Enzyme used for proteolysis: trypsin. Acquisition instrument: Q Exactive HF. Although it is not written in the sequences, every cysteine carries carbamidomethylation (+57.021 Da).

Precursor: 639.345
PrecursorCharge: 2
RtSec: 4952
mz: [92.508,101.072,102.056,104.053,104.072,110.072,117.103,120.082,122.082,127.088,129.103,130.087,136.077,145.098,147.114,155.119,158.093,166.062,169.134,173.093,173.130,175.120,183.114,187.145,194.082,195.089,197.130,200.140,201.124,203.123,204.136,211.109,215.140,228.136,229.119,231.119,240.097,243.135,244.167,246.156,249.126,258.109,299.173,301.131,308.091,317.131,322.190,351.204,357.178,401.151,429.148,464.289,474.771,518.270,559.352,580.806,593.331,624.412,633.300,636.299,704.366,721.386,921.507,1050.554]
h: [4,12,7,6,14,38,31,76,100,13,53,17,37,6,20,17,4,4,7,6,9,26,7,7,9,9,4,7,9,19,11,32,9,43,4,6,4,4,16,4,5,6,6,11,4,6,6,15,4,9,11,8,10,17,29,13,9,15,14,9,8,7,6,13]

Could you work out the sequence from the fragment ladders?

The precursor's neutral mass is 1276.675 Da, given m/z 639.345 and charge 2+.

The y ladder begins at 19.018 (water plus a proton) and is read from the C-terminus:
y1 147.114: +128.096 = K
y2 204.136: +57.022 = G
y3 351.204: +147.068 = F
y4 464.289: +113.085 = L/I
y5 593.331: +129.042 = E
y6 721.386: +128.055 = Q
y8 921.507: +200.121 = a gap, perhaps L/I + S, or T + V
y9 1050.554: +129.047 = E
MH+ exceeds the last y ion by 227.13, corresponding to a gap, perhaps A + R, or L/I + N, or Q + V

b series from the N-terminal end, starting value H+ (1.007):
b2 228.136: +227.129 = a gap, perhaps A + R, or L/I + N, or Q + V
b3 357.178: +129.042 = E

Sequence with mass gaps: {227.129}E{200.121}QELFGK. Leu and Ile weigh the same, so both are written L.

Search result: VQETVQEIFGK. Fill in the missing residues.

VQ weighs 227.127, for the gap of 227.129.
TV weighs 200.116, for the gap of 200.121.
Calculated mass 1276.666 Da; observed 1276.675 Da.

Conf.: very strong
Ion assignments:
120.082	F immonium
129.103	y1-H2O
228.136	b2
211.109	b2-NH3
147.114	y1
130.087	y1-NH3
351.204	y3
580.806	y10-H2O^2
1050.554	y9
101.072	Q immonium
204.136	y2
593.331	y5
464.289	y4
704.366	y6-NH3
200.140	a2
721.386	y6
102.056	E immonium
921.507	y8
357.178	b3